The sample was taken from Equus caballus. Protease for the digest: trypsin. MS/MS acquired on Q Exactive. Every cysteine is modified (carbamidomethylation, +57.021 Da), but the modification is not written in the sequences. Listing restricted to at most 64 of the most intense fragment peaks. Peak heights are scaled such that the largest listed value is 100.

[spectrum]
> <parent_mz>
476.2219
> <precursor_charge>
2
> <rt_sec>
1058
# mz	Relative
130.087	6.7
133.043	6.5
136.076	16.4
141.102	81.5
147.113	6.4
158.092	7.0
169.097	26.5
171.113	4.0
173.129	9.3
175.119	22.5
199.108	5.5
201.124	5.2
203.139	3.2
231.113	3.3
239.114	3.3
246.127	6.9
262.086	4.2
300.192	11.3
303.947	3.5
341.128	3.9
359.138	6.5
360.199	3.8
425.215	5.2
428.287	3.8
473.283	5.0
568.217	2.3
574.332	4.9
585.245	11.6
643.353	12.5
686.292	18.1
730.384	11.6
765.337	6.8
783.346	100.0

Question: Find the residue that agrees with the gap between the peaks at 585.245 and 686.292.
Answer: Gap 101.047: threonine (T), residue mass 101.048.

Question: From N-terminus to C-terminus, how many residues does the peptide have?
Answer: Residue count: 8.

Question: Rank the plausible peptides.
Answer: APPTCYSR, 99%

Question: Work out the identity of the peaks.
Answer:
imm C(cam)	133.043
imm Y	136.076
a2	141.102
y1-17	158.092
b2	169.097
internal PT-28	171.113
y1	175.119
internal PT	199.108
internal TC	262.086
internal PTC-18	341.128
internal PTC	359.138
y3	425.215
y4-17	568.217
y4	585.245
y5	686.292
y6-18	765.337
y6	783.346

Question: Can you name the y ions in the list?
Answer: y1, y3, y4, y5 and y6.